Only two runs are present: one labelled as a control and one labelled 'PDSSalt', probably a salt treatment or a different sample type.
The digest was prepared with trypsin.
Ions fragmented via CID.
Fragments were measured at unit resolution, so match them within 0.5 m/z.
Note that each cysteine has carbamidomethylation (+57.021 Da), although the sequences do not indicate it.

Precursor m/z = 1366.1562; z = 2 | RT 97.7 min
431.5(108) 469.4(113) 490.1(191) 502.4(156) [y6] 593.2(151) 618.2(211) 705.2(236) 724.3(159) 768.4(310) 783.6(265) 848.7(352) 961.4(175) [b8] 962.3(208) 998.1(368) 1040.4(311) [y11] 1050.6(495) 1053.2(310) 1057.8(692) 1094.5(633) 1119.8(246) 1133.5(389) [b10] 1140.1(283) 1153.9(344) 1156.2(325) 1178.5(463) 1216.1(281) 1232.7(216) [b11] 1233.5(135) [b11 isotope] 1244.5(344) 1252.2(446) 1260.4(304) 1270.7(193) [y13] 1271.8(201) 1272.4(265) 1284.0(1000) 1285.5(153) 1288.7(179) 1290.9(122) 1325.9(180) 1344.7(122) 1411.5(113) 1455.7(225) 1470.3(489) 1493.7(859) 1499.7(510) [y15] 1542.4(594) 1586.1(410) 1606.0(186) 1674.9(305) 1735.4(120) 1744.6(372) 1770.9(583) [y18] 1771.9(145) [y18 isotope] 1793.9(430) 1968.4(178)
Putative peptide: (ac)-TSNQFDLLGDVDNDDPSQLLAAAAAK (90%)
Modifications: acetylation on the N-terminus | Monoisotopic mass: 2730.2984 Da | Precursor error: -0.2 ppm | Matched intensity: 16% | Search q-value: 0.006 | Precursor neutral mass: 2730.298 Da | Stretches of unproven order: T1-L8, G9-D10, D12-N13, P16-L20, A21-K26